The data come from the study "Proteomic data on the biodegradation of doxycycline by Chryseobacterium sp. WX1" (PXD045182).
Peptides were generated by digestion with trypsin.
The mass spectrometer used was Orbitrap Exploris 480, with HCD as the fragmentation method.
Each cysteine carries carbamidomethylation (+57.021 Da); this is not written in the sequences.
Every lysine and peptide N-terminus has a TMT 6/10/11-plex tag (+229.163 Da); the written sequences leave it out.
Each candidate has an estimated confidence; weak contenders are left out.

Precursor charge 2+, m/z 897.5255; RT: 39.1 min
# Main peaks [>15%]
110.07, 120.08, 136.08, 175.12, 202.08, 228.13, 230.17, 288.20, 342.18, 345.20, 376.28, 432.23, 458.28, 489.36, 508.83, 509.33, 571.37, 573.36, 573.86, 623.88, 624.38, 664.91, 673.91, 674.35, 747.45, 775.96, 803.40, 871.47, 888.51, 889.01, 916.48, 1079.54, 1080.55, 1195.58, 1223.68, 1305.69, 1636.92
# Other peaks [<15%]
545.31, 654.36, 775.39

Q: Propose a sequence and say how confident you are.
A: DILGNEYSAILK, probability 99%

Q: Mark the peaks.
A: 376.28 -> y_1; 489.36 -> y_2; 1223.68 -> y_9; 345.20 -> b_1; 458.28 -> b_2; 571.37 -> b_3; 871.47 -> b_6; 1305.69 -> b_10; 889.01 -> precursor-NH3^2; 136.08 -> imm Y; 230.17 -> tag ion

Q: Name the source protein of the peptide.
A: Glycerol-3-phosphate dehydrogenase (EG352_19510, A0A1Z3W8C4, Chryseobacterium indologenes), residues 198 to 209 (shared; other genes: 5).